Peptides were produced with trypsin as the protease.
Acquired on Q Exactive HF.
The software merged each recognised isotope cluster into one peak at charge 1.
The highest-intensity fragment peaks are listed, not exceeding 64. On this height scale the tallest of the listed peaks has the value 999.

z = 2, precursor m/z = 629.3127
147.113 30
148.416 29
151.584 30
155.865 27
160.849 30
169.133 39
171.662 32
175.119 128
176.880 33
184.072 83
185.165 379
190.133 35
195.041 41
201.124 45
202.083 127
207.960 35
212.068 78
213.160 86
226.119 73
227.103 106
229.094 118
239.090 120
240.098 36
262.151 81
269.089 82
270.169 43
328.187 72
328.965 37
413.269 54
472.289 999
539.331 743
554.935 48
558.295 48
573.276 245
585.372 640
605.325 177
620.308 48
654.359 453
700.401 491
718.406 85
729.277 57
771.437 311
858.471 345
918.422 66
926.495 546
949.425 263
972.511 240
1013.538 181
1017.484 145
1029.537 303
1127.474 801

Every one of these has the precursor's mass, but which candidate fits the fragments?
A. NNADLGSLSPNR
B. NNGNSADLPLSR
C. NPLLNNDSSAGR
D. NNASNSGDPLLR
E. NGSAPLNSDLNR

NNGNSADLPLSR, option B. Counting the matched b and y ions gives 3 for A, 10 for B, 1 for C, 3 for D and 1 for E.

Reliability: 99%
Interpreted peaks: [(175.119, "y1"), (184.072, "internal-NS-H2O"), (201.124, "internal-LS"), (202.083, "internal-NS"), (212.068, "b2-NH3"), (229.094, "b2"), (262.151, "y2"), (269.089, "b3-NH3"), (472.289, "y4"), (585.372, "y5"), (620.308, "parent-H2O^2+"), (700.401, "y6"), (771.437, "y7"), (858.471, "y8"), (972.511, "y9"), (1029.537, "y10")]